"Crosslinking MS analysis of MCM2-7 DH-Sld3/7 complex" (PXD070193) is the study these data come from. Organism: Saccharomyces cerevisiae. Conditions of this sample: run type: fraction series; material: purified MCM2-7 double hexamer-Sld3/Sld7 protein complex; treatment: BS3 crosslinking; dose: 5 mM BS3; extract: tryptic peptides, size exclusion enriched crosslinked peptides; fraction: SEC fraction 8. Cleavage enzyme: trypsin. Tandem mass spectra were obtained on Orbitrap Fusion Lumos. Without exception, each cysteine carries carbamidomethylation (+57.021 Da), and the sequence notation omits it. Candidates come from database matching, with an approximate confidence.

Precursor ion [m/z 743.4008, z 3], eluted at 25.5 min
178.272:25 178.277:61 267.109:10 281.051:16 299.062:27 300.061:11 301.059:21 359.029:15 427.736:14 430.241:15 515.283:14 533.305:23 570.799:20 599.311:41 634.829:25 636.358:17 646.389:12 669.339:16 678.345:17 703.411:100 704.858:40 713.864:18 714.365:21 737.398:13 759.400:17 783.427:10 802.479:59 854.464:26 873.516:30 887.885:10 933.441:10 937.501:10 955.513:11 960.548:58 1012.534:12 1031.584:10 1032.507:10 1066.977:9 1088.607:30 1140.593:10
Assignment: TAHRAVFATGQGASAVGLTASVR
Confidence: confident
Next best: nothing close
Modifications: none
Error: -0.7 ppm
Explained intensity: 70%
Cleavages seen: 13 of 22
Taxon: Saccharomyces cerevisiae
Residues the ladder does not order: T1-V6, T19-R23
Peaks accounted for: 427.736 (b8^2) | 533.305 (y5) | 570.799 (b11^2) | 599.311 (b12^2) | 634.829 (b13^2) | 636.358 (b6) | 646.389 (y6) | 669.339 (b14-H2O^2) | 678.345 (b14^2) | 703.411 (y7) | 704.858 (b15-H2O^2) | 713.864 (b15^2) | 714.365 (b15^2 iso1) | 737.398 (precursor-H2O^3) | 783.427 (b7) | 802.479 (y8) | 854.464 (b8) | 873.516 (y9) | 937.501 (b9-H2O) | 955.513 (b9) | 960.548 (y10) | 1012.534 (b10) | 1031.584 (y11) | 1088.607 (y12) | 1140.593 (b11)